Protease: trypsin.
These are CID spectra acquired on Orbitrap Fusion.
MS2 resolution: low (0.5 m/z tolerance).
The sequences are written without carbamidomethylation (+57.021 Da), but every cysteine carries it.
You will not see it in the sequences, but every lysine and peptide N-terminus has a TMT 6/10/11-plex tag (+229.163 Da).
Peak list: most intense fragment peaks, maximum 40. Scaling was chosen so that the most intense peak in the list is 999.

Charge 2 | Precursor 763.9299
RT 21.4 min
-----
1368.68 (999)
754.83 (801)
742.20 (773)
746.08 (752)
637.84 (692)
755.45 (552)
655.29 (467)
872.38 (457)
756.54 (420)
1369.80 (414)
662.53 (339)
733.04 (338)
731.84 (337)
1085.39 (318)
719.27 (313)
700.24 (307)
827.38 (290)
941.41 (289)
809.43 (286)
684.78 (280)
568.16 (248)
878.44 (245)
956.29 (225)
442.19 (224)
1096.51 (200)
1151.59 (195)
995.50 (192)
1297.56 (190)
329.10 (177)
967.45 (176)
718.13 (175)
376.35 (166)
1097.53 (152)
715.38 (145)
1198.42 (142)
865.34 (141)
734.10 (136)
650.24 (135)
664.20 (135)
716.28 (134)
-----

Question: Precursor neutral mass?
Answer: M = (m/z − 1.00728) × 2 = 1525.845 Da.

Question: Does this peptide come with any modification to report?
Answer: No reportable modification.

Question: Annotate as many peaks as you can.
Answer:
- precursor-H2O++, 754.83
- y4, 662.53
- b4-H2O, 700.24
- y5, 809.43
- y7, 1096.51
- b8, 1151.59
- y6, 995.50
- b4, 718.13
- y1, 376.35
- y7 iso1, 1097.53
- b5, 865.34

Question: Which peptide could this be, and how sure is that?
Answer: NSTWFANTK [98%]

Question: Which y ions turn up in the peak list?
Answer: y1, y4, y5, y6 and y7.

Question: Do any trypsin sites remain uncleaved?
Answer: Missed cleavages: none.

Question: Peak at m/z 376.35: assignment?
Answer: m/z 376.35 is assigned as y1, that is, the last residue (K), charge 1+.

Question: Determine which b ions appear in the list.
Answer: b4, b5 and b8.